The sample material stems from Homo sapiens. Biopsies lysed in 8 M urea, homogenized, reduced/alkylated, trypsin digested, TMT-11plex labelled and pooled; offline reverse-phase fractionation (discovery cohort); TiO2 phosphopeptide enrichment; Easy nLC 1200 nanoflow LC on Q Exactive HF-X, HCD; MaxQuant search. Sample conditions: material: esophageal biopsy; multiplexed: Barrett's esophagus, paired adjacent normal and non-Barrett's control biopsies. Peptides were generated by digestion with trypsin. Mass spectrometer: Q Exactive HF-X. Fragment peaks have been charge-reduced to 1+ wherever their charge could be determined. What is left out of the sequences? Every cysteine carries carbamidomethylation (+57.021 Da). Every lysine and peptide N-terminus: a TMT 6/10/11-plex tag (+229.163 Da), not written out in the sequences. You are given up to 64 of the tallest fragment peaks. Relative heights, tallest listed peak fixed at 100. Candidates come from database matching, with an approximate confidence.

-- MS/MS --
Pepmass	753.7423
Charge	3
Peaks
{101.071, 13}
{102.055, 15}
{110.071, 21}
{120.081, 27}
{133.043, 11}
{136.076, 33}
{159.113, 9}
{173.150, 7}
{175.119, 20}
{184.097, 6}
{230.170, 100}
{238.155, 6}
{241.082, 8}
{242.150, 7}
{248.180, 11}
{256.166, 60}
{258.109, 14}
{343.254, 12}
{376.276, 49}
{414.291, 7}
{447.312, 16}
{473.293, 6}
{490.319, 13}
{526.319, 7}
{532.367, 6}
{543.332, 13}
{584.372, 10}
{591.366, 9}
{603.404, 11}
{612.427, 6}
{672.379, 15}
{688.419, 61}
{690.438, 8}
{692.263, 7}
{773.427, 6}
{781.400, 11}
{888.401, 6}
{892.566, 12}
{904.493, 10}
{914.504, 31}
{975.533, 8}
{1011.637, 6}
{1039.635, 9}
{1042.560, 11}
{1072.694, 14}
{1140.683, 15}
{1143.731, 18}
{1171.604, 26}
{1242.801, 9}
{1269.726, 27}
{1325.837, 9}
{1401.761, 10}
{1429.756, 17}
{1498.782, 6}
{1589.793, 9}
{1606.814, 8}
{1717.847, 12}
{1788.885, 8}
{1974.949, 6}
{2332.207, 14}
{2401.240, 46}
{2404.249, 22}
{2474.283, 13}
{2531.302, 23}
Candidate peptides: {"AIEEELQEIASEPTNK": 0.98}
Elemental formula: C92[13C]8H165N21[15N]2O35
Calculated monoisotopic mass: 2258.2048 Da
Matched intensity: 37%
Cleavages seen: 12 of 15
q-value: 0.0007
Organism: Homo sapiens
Marked peaks:
376.276	y1+
490.319	y2+
591.366	y3+
688.419	y4+
904.493	y6+
975.533	y7+
414.291	b2+
543.332	b3+
672.379	b4+
914.504	b6+
1042.560	b7+
1171.604	b8+
473.293	y2-NH3+
101.071	immonium Q
102.055	immonium E
230.170	intact tag